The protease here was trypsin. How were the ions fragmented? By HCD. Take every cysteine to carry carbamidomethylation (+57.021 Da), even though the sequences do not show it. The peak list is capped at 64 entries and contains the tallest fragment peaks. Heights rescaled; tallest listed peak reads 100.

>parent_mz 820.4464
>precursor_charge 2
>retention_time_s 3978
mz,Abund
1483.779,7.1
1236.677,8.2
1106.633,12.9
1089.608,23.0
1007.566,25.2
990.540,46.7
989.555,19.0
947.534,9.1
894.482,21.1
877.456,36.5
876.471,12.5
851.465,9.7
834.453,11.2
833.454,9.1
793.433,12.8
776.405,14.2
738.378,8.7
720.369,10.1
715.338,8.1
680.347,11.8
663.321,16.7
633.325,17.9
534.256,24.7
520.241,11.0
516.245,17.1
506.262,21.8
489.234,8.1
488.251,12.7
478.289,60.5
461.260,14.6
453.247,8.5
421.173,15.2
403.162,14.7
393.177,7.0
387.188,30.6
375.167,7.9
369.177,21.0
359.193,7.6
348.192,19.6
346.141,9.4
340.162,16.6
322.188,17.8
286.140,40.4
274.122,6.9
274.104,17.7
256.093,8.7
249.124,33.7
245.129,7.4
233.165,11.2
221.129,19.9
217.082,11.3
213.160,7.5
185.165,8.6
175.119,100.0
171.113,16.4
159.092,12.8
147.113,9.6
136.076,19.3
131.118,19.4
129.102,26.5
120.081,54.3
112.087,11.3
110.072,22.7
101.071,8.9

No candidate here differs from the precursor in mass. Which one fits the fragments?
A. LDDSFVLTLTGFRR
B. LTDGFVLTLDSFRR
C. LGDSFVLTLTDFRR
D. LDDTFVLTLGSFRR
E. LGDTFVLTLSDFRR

Option E. b and y ions that find a matching peak: 2 for A, 10 for B, 6 for C, 2 for D and 12 for E.

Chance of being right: 99%
Fragment ions: {"112.087": "Imm-R-NH3", "120.081": "Imm-F", "171.113": "b2+", "175.119": "y1+", "185.165": "VL-CO internal", "213.160": "VL internal", "217.082": "DT internal", "221.129": "TF-CO internal", "249.124": "TF internal", "256.093": "GDT-H2O internal", "274.104": "GDT internal", "286.140": "b3+", "348.192": "TFV internal", "359.193": "a4+", "369.177": "b4-H2O+", "387.188": "b4+", "421.173": "GDTF internal", "461.260": "y3-NH3+", "478.289": "y3+", "506.262": "a5+", "516.245": "b5-H2O+", "534.256": "b5+", "633.325": "b6+", "663.321": "y5-NH3+", "680.347": "y5+", "776.405": "y6-NH3+", "793.433": "y6+", "876.471": "y7-H2O+", "877.456": "y7-NH3+", "894.482": "y7+", "989.555": "y8-H2O+", "990.540": "y8-NH3+", "1007.566": "y8+", "1089.608": "y9-NH3+", "1106.633": "y9+", "1236.677": "y10-NH3+"}